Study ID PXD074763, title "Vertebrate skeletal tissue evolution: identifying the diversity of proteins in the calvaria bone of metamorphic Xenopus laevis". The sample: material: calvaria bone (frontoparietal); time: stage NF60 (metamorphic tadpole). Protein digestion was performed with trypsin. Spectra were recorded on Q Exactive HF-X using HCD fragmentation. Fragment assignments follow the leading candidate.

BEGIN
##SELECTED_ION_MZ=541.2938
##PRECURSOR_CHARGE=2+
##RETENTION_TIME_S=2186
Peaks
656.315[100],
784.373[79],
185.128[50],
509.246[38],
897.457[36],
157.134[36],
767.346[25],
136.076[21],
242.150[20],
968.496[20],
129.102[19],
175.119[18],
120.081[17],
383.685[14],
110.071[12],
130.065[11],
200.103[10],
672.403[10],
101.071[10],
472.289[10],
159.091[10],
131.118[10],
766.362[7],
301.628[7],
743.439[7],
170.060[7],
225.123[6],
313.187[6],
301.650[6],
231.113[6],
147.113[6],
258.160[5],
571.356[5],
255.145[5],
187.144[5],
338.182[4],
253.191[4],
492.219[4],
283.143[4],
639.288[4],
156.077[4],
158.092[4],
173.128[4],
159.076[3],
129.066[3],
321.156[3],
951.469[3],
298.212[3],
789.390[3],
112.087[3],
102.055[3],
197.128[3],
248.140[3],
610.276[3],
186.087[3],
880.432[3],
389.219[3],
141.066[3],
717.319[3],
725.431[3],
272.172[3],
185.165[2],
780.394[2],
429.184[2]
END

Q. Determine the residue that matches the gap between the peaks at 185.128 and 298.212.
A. A residue mass of 113.084, that of leucine or isoleucine (L/I), matches the observed gap of 113.084.

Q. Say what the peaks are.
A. Q immonium at 101.071 | R-NH3 immonium at 112.087 | F immonium at 120.081 | Y immonium at 136.076 | a(2) at 157.134 | y(1)-NH3 at 158.092 | y(1) at 175.119 | b(2) at 185.128 | int(IQ) at 242.150 | b(3) at 298.212 | int(AIQ) at 313.187 | y(2)-NH3 at 321.156 | y(2) at 338.182 | int(IQF) at 389.219 | y(4)-NH3 at 492.219 | y(4) at 509.246 | y(5)-NH3 at 639.288 | y(5) at 656.315 | y(6)-NH3 at 767.346 | y(6) at 784.373 | y(7)-NH3 at 880.432 | y(7) at 897.457 | y(8)-NH3 at 951.469 | y(8) at 968.496

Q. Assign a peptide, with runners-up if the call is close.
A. LAIQFGNYR
Probability correct: 0.99
Alternatives: -

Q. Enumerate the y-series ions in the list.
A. y1, y2, y4, y5, y6, y7 and y8.

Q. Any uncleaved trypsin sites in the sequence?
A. None were missed.